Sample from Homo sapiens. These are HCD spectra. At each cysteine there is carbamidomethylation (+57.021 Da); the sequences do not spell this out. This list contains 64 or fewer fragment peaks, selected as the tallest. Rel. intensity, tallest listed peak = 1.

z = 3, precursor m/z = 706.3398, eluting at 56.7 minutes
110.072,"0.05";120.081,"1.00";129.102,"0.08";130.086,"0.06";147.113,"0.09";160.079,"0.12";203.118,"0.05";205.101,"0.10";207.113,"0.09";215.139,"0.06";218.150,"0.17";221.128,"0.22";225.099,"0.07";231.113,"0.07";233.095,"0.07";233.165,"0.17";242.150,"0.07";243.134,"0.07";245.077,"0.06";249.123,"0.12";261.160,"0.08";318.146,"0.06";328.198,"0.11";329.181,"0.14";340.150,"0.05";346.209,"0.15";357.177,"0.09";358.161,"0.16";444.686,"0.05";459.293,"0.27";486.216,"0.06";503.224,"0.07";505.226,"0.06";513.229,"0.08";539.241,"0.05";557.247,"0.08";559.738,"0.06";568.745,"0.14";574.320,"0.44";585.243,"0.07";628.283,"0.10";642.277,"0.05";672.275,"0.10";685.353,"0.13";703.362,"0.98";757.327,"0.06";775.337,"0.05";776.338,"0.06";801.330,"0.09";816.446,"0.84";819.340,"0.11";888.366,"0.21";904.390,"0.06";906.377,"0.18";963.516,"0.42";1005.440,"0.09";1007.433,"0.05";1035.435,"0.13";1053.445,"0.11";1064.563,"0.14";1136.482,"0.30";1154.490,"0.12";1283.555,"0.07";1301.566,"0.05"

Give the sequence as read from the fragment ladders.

The neutral mass of the precursor (m/z 706.3398, 3+) is 2115.998 Da.

Take water plus a proton (19.018) as the start and read the y series from the C-terminus:
y1 147.113: +128.095 = K
y2 218.150: +71.037 = A
y3 346.209: +128.059 = Q
y4 459.293: +113.084 = L/I
y5 574.320: +115.027 = D
y6 703.362: +129.042 = E
y7 816.446: +113.084 = L/I
y8 963.516: +147.070 = F
y9 1064.563: +101.047 = T
Beyond the last y ion, up to the whole peptide (MH+): 1052.44 = a gap, not read here

b ladder from the N-terminus, baseline proton = 1.007:
b2 233.095: +232.088 = possibly M + T (order not shown)
b(n) 585.243: +352.148 = a gap, not read here
b(n) 672.275: +87.032 = S
b(n) 819.340: +147.065 = F
b(n) 906.377: +87.037 = S
b(n) 1053.445: +147.068 = F
b(n) 1154.490: +101.045 = T
b(n) 1301.566: +147.076 = F

What the steps support is (232.088 Da)(352.148 Da)SFSFTFLEDLQAK; they leave the rest open. Mass does not tell L from I, so L stands for either.

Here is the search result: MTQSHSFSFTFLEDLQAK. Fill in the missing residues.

232.088: MT, 232.088 by calculation
352.148: QSH, 352.150 by calculation
Its calculated mass is 2115.994 Da, and the precursor gives 2115.998.

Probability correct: 0.99
Fragment matches: 110.072 (imm. H), 120.081 (imm. F), 129.102 (y1-H2O), 130.086 (y1-NH3), 147.113 (y1), 205.101 (a2), 215.139 (internal-LE-CO), 218.150 (y2), 221.128 (internal-FT-CO), 225.099 (internal-SH), 231.113 (internal-FT-H2O), 233.095 (b2), 233.165 (internal-FL-CO), 242.150 (internal-LQ), 243.134 (internal-LE), 245.077 (internal-ED), 249.123 (internal-FT), 261.160 (internal-FL), 328.198 (y3-H2O), 329.181 (y3-NH3), 340.150 (internal-LED-H2O), 346.209 (y3), 357.177 (internal-DLQ), 358.161 (internal-LED), 444.686 (b8-H2O^2), 459.293 (y4), 486.216 (internal-EDLQ), 505.226 (internal-FLED), 557.247 (a5), 568.745 (b10-H2O^2), 574.320 (y5), 585.243 (b5), 642.277 (b11-H2O^2), 672.275 (b6), 685.353 (y6-H2O), 703.362 (y6), 801.330 (b7-H2O), 816.446 (y7), 819.340 (b7), 888.366 (b8-H2O), 906.377 (b8), 963.516 (y8), 1035.435 (b9-H2O), 1053.445 (b9), 1064.563 (y9), 1136.482 (b10-H2O), 1154.490 (b10), 1283.555 (b11-H2O), 1301.566 (b11)